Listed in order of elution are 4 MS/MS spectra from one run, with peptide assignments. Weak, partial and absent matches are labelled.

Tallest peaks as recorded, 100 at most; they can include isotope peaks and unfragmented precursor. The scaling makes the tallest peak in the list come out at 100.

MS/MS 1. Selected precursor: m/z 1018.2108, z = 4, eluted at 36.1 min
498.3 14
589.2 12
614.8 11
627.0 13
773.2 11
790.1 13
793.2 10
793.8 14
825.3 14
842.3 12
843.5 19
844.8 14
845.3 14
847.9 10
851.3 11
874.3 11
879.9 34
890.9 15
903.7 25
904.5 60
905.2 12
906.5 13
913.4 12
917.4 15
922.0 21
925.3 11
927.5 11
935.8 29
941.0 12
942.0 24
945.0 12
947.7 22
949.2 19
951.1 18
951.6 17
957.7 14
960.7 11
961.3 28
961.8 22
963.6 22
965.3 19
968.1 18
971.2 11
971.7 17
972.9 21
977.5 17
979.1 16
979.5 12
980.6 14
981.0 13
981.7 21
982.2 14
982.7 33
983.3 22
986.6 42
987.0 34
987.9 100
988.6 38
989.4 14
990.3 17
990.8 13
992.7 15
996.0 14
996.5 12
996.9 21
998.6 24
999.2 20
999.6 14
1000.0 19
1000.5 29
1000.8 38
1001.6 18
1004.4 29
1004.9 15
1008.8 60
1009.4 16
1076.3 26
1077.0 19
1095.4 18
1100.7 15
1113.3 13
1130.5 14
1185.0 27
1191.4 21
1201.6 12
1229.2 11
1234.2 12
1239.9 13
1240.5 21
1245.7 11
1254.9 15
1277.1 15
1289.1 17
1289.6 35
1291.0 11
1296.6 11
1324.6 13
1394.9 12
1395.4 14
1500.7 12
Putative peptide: LGKEESAESASSSGTGTTEGEKQQQQSGSTEEQDTFFGK selected as M+2
Est. probability: 0.80
Lower-ranked matches: LGKEESAESASSSGTGTTEGEKQQQ[Deamidated]QSGSTEEQDTFFGK selected as M+1, 0.05
Either deamidation, or the instrument picked a heavier isotope.
Labelled peaks under the best match:
498.3: y4
842.3: y7
879.9: b26^3
913.4: b9-H2O
998.6: b21^2
1201.6: y10
1254.9: b25^2

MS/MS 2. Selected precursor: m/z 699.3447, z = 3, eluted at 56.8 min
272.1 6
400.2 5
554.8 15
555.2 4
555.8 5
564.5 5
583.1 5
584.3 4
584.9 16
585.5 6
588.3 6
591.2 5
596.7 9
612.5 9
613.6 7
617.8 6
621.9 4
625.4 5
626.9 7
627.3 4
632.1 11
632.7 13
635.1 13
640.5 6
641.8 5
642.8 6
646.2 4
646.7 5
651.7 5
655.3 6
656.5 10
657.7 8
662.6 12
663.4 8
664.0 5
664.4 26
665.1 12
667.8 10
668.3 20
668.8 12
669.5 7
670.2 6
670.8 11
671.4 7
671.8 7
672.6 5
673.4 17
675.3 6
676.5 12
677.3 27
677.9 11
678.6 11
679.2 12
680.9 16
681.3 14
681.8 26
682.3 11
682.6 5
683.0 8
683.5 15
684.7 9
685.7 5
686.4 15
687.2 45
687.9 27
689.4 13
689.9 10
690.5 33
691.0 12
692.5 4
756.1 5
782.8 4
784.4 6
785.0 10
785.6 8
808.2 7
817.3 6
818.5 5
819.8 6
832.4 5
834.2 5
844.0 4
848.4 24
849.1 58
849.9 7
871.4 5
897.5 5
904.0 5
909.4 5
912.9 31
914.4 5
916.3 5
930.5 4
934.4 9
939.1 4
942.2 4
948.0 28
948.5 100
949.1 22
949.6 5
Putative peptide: AEAQGAEFVSFDPVKGEWK selected as M+1
Est. probability: 0.75
Labelled peaks:
272.1: b3
400.2: b4
596.7: y10^2
632.7: y17^3
848.4: y15^2
912.9: y16^2
948.0: y17^2

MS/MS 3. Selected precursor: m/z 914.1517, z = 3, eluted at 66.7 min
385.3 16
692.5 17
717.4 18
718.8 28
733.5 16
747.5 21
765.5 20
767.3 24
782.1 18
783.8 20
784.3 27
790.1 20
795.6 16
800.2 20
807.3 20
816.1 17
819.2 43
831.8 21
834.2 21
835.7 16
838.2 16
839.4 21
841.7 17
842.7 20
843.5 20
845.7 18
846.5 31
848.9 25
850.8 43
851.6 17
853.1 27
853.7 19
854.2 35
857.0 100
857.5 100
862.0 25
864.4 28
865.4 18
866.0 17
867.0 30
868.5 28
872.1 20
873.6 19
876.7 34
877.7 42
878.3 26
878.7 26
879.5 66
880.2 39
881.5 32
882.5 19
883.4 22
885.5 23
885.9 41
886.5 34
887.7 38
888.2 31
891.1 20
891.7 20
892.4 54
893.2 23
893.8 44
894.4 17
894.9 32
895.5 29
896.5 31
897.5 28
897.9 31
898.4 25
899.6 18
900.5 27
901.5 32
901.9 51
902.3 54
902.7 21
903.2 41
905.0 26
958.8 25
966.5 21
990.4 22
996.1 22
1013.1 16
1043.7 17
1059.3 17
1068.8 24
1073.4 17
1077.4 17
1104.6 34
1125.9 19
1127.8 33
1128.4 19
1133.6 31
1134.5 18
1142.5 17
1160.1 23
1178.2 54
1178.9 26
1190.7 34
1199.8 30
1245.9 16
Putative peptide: AVDVSDHTITLQLTGDLDKMVALQR selected as M+1
Est. probability: 0.40
Labelled peaks:
385.3: b4
717.4: y6
819.2: y22^3
834.2: b16^2
850.8: y15^2
857.5: y23^3
901.9: y16^2
1073.4: y9
1077.4: b20^2 or y19^2
1178.2: y21^2

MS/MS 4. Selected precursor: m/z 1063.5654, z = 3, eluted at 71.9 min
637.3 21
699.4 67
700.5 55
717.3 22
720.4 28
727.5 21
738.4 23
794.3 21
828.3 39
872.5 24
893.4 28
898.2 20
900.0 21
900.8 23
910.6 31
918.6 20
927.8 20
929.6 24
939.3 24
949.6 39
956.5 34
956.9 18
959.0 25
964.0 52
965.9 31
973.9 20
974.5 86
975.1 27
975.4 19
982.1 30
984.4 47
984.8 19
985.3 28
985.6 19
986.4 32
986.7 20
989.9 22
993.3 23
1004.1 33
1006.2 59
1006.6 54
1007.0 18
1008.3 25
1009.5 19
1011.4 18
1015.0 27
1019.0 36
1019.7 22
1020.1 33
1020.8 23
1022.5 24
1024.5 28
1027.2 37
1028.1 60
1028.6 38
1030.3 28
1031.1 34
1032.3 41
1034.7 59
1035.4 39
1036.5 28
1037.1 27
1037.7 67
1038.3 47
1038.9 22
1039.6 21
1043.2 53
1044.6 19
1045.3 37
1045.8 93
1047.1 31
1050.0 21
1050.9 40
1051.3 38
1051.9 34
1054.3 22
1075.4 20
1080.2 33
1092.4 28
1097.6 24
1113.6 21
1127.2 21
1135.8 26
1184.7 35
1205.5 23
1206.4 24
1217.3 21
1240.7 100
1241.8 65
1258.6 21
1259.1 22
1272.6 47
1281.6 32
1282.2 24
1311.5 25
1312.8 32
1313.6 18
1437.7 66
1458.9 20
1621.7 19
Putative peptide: IIGFHGSAGGNLNSLGAYFAPLTTTTPLTPAK selected as M+1
Est. probability: 0.80
Lower-ranked matches: IIGFHGSAGGNLN[Deamidated]SLGAYFAPLTTTTPLTPAK, 0.05
Labelled peaks under the best match:
727.5: y7
828.3: y8
929.6: y9
939.3: b19^2
974.5: b20^2
1011.4: b11
1240.7: y12
1241.8: y12 13C
1281.6: b26^2
1437.7: b29^2
1458.9: y14

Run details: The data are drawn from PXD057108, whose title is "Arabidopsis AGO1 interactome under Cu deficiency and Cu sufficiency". Source species: Arabidopsis thaliana. Seedlings grown 12 days on Cu-sufficient or Cu-deficient plates; TST-AGO1 complexes purified on Strep-Tactin XT; short SDS-PAGE, in-gel trypsin digestion, C18 desalting; nanoLC C18 60 min gradient, Orbitrap Fusion positive DDA Top50 with CID ion-trap MS/MS. Sample conditions: strain: Col-0; material: seedlings; time: 12 days growth; extract: Strep-Tactin affinity purification of TST-AGO1 complexes. Digestion was done with trypsin. Acquisition: CID on Orbitrap Fusion. MS2 resolution: low (0.5 m/z tolerance).